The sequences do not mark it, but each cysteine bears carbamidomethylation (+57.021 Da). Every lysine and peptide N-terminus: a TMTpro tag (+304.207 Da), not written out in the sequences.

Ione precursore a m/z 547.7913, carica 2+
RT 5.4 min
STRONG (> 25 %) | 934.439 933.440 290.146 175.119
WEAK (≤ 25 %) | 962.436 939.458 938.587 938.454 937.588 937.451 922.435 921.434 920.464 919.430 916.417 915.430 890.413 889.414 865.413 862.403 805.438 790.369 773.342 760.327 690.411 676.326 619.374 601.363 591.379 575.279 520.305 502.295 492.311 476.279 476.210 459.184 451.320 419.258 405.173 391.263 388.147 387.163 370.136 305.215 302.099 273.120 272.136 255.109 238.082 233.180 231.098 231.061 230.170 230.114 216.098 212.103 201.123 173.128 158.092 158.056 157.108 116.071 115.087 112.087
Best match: NTVADDR, probability 99%
Elemental formula: C38[13C]7H76N12[15N]2O17
Bond coverage: 6 of 6
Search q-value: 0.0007
Species: Mus musculus
Stretches of unproven order: none
Ion assignments: 175.119 y1, 290.146 y2, 405.173 y3, 476.210 y4, 575.279 y5, 676.326 y6, 419.258 b1, 520.305 b2, 619.374 b3, 690.411 b4, 805.438 b5, 920.464 b6, 157.108 y1-H2O, 158.092 y1-NH3, 272.136 y2-H2O, 273.120 y2-NH3, 387.163 y3-H2O, 388.147 y3-NH3, 459.184 y4-NH3, 502.295 b2-H2O, 601.363 b3-H2O, 391.263 a1, 492.311 a2, 591.379 a3, 173.128 TV-CO internal, 201.123 TV internal, 231.061 DD internal, 302.099 ADD internal, 112.087 imm(R-NH3), 305.215 whole tag

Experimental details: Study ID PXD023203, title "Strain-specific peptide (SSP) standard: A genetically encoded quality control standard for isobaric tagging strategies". The sample analysed here came from Mus musculus. The sample: material: liver; mixed channels: liver from 8 mouse strains (129S1/SvImJ, A/J, C57BL/6J, CAST/EiJ, NOD/ShiLtJ, NZO/HlLtJ, PWK/PhJ, WSB/EiJ). Digestion of the proteins employed trypsin. Acquisition: HCD on Orbitrap Eclipse.